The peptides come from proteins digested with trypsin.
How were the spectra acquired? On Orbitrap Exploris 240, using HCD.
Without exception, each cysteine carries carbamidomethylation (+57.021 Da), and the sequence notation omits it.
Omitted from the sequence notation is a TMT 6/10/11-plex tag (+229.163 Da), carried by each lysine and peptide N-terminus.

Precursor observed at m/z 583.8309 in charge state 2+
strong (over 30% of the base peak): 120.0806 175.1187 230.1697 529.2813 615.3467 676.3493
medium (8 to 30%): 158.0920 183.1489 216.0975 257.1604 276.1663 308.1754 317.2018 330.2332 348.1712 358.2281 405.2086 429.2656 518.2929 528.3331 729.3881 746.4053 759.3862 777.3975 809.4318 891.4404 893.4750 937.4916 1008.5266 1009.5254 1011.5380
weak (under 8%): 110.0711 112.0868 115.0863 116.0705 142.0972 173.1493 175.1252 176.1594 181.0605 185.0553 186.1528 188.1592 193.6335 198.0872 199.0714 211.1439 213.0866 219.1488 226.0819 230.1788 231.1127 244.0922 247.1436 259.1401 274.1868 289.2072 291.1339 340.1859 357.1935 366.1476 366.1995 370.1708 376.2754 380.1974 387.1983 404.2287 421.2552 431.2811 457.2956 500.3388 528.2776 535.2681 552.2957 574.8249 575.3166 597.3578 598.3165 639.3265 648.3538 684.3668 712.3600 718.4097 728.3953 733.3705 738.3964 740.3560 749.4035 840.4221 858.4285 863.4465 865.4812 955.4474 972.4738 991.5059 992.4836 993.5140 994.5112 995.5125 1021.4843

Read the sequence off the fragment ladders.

Since the precursor at m/z 583.8309 has charge 2+, its neutral mass is 1165.647 Da.

Series: y; read from: C-terminus; start: water plus a proton (19.018):
y1 175.1187: +156.1009 = R
y2 274.1868: +99.0681 = V
y3 421.2552: +147.0684 = F
y4 552.2957: +131.0405 = M
y5 639.3265: +87.0308 = S
y6 738.3964: +99.0699 = V
y7 809.4318: +71.0354 = A
From the final y ion to the whole peptide (MH+): 357.22 = Q with the terminal +229.16

Reading the b ions from the N-terminus, with a proton (1.007) as the start:
b1 358.2281: +357.2208 = Q with the terminal +229.16
b2 429.2656: +71.0375 = A
b3 528.3331: +99.0675 = V
b5 746.4053: +218.0722 = a gap that fits A + M(+15.99), or M + S (order open)
b6 893.4750: +147.0697 = F
From the final b ion to the whole peptide (MH+ minus water): 255.17 = a gap that fits R + V (order open)

The spectrum matches QAVSMFVR, whose calculated mass is 1165.648 Da.

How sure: 0.99
Ion assignments: {"175.1187": "y1+", "274.1868": "y2+", "421.2552": "y3+", "552.2957": "y4+", "639.3265": "y5+", "738.3964": "y6+", "809.4318": "y7+", "358.2281": "b1+", "429.2656": "b2+", "528.3331": "b3+", "746.4053": "b5+", "893.4750": "b6+", "158.0920": "y1-NH3+", "257.1604": "y2-NH3+", "404.2287": "y3-NH3+", "535.2681": "y4-NH3+", "597.3578": "b4-H2O+", "728.3953": "b5-H2O+", "330.2332": "a1+", "500.3388": "a3+", "718.4097": "a5+", "865.4812": "a6+", "574.8249": "parent-H2O++", "575.3166": "parent-NH3++", "366.1476": "internal-SMF", "112.0868": "immonium R-NH3", "120.0806": "immonium F", "230.1697": "whole tag"}
Looks chimeric with: SPDFTNENPLETR (3+), giving y2+ 276.1663, y3+ 405.2086, y4+ 518.2929, b3+ 529.2813, y5+ 615.3467, b4+ 676.3493, y6+ 729.3881, b5+ 777.3975, y7+ 858.4285, b6+ 891.4404, y8+ 972.4738